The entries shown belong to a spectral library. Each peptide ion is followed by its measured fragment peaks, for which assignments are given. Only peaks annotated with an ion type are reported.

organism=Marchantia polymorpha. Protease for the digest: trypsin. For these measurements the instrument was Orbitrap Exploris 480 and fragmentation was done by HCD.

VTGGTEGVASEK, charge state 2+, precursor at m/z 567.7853
129.10 / 9 y1-H2O; 131.08 / 5 int(TG-CO); 147.11 / 10 y1; 159.08 / 11 int(TG); 173.13 / 72 a2; 183.11 / 7 b2-H2O; 198.09 / 3 int(TGG-H2O); 201.12 / 35 b2;
216.10 / 7 int(TGG); 240.13 / 6 b3-H2O; 276.16 / 6 y2; 363.19 / 23 y3; 401.70 / 3 y8-H2O 2+; 416.21 / 5 b5; 430.21 / 7 y9-H2O 2+; 434.22 / 27 y4;
458.72 / 4 y10-H2O 2+; 509.24 / 8 y11-H2O 2+; 518.25 / 3 y11 2+; 533.29 / 5 y5; 590.31 / 34 y6; 701.35 / 5 b8; 719.36 / 18 y7; 820.40 / 13 y8;
859.41 / 4 b10; 877.43 / 14 y9; 916.43 / 10 y10-H2O; 934.45 / 100 y10; 1017.48 / 5 y11-H2O; 1035.49 / 33 y11
Estimated confidence: 0.99

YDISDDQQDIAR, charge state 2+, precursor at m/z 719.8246
136.08 / 50 imm(Y); 173.13 / 4 int(IS-CO); 175.12 / 15 y1; 201.12 / 15 int(IS); 229.12 / 2 int(DI); 244.09 / 3 int(DQ); 246.16 / 11 y2; 251.10 / 23 a2;
279.10 / 47 b2; 316.15 / 3 int(DIS); 359.24 / 14 y3; 392.18 / 3 b3; 474.27 / 8 y4; 585.30 / 2 y5-NH3; 602.32 / 13 y5; 712.37 / 2 y6-H2O;
713.36 / 6 y6-NH3; 730.38 / 23 y6; 845.41 / 26 y7; 943.41 / 3 y8-NH3; 960.44 / 36 y8; 1029.46 / 7 y9-H2O; 1030.44 / 6 y9-NH3; 1047.47 / 100 y9;
1160.55 / 23 y10; 1275.58 / 15 y11
Estimated confidence: 0.99

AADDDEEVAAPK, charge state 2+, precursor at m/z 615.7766
129.10 / 13 y1-H2O; 130.09 / 7 y1-NH3; 141.10 / 3 int(AP-CO); 143.08 / 75 b2; 147.11 / 17 y1; 159.08 / 8 int(AD-CO); 169.10 / 6 int(AP); 187.07 / 14 int(AD);
203.07 / 9 int(DD-CO); 226.15 / 13 y2-H2O; 231.06 / 15 int(DD); 244.17 / 100 y2; 245.08 / 7 int(DE); 258.11 / 19 b3; 259.09 / 5 int(EE); 300.16 / 3 int(EVA);
302.10 / 8 int(ADD); 315.20 / 39 y3; 346.09 / 12 int(DDD); 358.16 / 3 int(EEV); 360.10 / 4 int(DDE); 373.13 / 6 b4; 374.12 / 8 int(DEE); 386.24 / 30 y4;
417.13 / 5 int(ADDD); 470.15 / 3 b5-H2O; 473.19 / 5 int(DEEV); 475.13 / 5 int(DDDE); 485.31 / 20 y5; 488.16 / 5 b5; 489.14 / 8 int(DDEE); 599.19 / 4 b6-H2O;
725.38 / 4 y7-H2O; 728.24 / 3 b7-H2O; 743.39 / 22 y7; 746.24 / 6 b7; 827.31 / 3 b8-H2O; 840.41 / 3 y8-H2O; 845.32 / 9 b8; 858.42 / 25 y8;
973.45 / 28 y9; 1070.46 / 5 y10-H2O; 1088.47 / 43 y10; 1159.51 / 7 y11
Estimated confidence: 0.99

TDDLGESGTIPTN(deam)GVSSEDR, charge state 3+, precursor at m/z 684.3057
175.12 / 47 y1; 189.09 / 25 a2; 217.08 / 27 b2; 332.11 / 79 b3; 427.22 / 16 int(IPTN(deam)); 506.22 / 19 y4; 531.74 / 37 y10 2+; 593.25 / 41 y5;
631.26 / 19 b6; 749.34 / 73 y7; 858.34 / 14 b9-H2O; 864.37 / 98 y8; 965.41 / 65 y9; 1044.46 / 54 y10-H2O; 1062.47 / 100 y10
Estimated confidence: 0.99

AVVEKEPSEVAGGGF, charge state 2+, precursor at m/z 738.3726
120.08 / 82 imm(F); 129.07 / 10 int(AG); 143.12 / 92 a2; 166.09 / 100 y1; 171.11 / 83 b2; 172.07 / 15 int(GGG); 186.09 / 9 int(AGG); 217.08 / 7 int(SE);
223.11 / 84 y2; 229.12 / 15 int(VE); 240.13 / 17 int(EK-H2O); 243.11 / 20 int(AGGG); 258.14 / 12 int(EK); 270.18 / 28 b3; 280.13 / 23 y3; 314.13 / 10 int(EPS);
319.14 / 15 y4-H2O; 337.15 / 26 y4; 387.19 / 7 int(EKE); 399.22 / 19 b4; 408.19 / 27 y5; 413.20 / 17 int(PSEV); 484.24 / 10 int(EKEP); 485.25 / 13 b9 2+;
527.32 / 7 b5; 534.78 / 7 b10 2+; 638.35 / 12 b6-H2O; 656.36 / 41 b6; 820.38 / 19 y9; 951.47 / 12 b9-H2O; 969.49 / 64 b9; 1050.55 / 7 b10-H2O;
1068.56 / 20 b10; 1077.52 / 13 y11; 1139.60 / 11 b11; 1206.56 / 15 y12; 1305.63 / 13 y13
Estimated confidence: 0.99

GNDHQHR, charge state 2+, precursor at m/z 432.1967
155.05 / 11 b2-NH3; 158.09 / 8 y1-NH3; 172.07 / 17 b2; 175.12 / 100 y1; 289.15 / 58 y4 2+; 312.18 / 47 y2; 337.66 / 11 y5-H2O 2+; 346.66 / 18 y5 2+;
395.17 / 9 y6-NH3 2+; 396.16 / 14 a4; 403.69 / 11 y6 2+; 422.23 / 9 y3-H2O; 423.68 / 23 p-NH3 2+; 424.16 / 12 b4; 440.24 / 70 y3; 552.21 / 9 b5;
577.29 / 43 y4
Estimated confidence: 0.99